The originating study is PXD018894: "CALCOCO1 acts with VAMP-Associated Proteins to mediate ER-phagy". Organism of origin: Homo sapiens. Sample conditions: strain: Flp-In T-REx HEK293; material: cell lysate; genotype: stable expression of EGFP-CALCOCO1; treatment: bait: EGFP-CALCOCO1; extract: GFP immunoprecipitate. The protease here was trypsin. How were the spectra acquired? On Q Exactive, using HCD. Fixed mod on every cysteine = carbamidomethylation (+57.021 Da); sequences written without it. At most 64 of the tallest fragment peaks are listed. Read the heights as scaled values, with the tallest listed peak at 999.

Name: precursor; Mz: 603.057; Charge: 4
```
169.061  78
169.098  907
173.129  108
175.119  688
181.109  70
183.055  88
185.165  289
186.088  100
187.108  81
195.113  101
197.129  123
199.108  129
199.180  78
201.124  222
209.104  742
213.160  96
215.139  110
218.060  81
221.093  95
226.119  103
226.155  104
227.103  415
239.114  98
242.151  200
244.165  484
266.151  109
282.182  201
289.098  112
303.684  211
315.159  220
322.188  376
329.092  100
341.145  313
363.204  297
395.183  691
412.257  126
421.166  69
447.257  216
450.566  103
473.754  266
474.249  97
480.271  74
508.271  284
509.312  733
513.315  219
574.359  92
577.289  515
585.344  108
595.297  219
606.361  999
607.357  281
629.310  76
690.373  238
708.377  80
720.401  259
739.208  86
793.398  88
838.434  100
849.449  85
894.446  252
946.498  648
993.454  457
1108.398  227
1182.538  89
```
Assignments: y2 +PK (244.165) | y4 +PA (412.257) | y5 +P (509.312) | y6 +P (606.361) | y6^2 (303.684) | y7 +N (720.401) | y8 +E (849.449) | y9 +P (946.498) | y9^2 (473.754) | b2 +AH (209.104) | b3 +W (395.183) | b4 +L (508.271) | b5 +S (595.297) | b6 +I (708.377) | b8 +EG (894.446) | b10 +CQ (1182.538) | y2-18 (226.155) | b5-18 (577.289) | b6-18 (690.373) | a2 (181.109) | a4 (480.271) | int(PA) (169.098) | int(LS-28) (173.129) | int(PP) (195.113) | int(PE-28) (199.108) | int(LS) (201.124) | int(GC) (218.060) | int(QP) (226.119) | int(PE) (227.103) | int(PPA) (266.151) | int(PAI) (282.182) | int(CQ) (289.098) | int(PEN) (341.145) | int(PPPA) (363.204)
Best hit: AHWLSIEGCQPAIPENPPPAPK, 0.99
Share of listed intensity explained: 67%
Source protein: Transcription initiation factor TFIID subunit 6 (TAF6, P49848)
Taxon: Homo sapiens
Stretches of unproven order: A1-H2, E7-G8, C9-Q10, P11-I13, P19-A20, P21-K22